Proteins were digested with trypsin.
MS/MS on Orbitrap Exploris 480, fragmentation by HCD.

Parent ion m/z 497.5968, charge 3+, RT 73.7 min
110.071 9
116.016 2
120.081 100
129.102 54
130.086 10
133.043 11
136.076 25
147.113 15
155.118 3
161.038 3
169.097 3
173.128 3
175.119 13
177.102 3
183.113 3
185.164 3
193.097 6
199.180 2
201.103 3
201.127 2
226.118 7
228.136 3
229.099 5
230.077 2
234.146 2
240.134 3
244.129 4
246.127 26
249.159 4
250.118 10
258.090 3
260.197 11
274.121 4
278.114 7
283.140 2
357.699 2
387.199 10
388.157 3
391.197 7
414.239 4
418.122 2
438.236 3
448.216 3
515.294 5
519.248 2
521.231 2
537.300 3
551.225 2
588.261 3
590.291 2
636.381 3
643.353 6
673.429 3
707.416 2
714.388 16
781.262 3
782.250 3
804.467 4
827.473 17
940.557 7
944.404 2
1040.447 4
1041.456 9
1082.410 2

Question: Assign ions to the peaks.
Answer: 133.043 a1 | 136.076 imm Y | 175.119 y1 | 246.127 a2 | 274.121 b2 | 357.699 y6^2 | 387.199 y3 | 391.197 LNY internal | 414.239 y7^2 | 515.294 y4 | 551.225 b4 | 643.353 y5 | 714.388 y6 | 827.473 y7 | 940.557 y8

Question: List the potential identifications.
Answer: C[Carbamidomethyl]LNYILAQKPDR 99%

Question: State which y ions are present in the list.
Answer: y1, y3, y4, y5, y6, y7 and y8.

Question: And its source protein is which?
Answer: Tumor necrosis factor receptor type 1-associated DEATH domain protein (Tradd, Q3U0V2), residues 135 to 146.